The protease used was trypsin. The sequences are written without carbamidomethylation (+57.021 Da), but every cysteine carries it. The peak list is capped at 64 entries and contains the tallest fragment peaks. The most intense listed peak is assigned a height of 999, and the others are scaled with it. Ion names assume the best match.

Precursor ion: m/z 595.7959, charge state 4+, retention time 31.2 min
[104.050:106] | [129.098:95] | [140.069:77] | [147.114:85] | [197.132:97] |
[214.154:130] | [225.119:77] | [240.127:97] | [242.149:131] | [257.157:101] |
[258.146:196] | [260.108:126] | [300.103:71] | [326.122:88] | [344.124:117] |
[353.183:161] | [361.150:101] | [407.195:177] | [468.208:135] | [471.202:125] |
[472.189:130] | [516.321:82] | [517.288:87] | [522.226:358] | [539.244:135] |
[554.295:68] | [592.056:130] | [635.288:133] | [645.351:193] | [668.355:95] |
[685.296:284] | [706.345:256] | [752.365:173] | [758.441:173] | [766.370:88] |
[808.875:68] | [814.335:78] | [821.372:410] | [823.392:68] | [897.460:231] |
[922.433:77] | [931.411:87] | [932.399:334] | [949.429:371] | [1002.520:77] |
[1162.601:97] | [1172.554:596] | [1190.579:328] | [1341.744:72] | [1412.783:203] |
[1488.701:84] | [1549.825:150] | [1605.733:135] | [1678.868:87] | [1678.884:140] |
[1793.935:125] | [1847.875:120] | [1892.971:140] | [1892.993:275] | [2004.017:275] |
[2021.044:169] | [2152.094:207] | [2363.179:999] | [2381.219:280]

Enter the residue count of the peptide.
Its length is 20 residues.

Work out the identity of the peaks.
y1 +K 147.114
y4 +QLQ 516.321
y5 +E 645.351
y6 +L 758.441
y11 1341.744
y12 +A 1412.783
y13 +H 1549.825
y13³⁺ 517.288
y14 +E 1678.884
y15 +D 1793.935
y15²⁺ 897.460
y16 +V 1892.993
y17 +Q 2021.044
y2-NH3 258.146
y17-NH3 2004.017
y17-NH3²⁺ 1002.520
precursor²⁺ 1190.579
M immonium 104.050

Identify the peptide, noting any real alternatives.
[-17.0265]-QTM[+15.9949]QVDEHARPQTTLEQLQK
Confidence: 0.98

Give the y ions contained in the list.
y1, y4, y5, y6, y11, y12, y13, y14, y15, y16 and y17.

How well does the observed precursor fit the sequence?
Compared with the calculated m/z (595.7945), the error amounts to +2.4 ppm.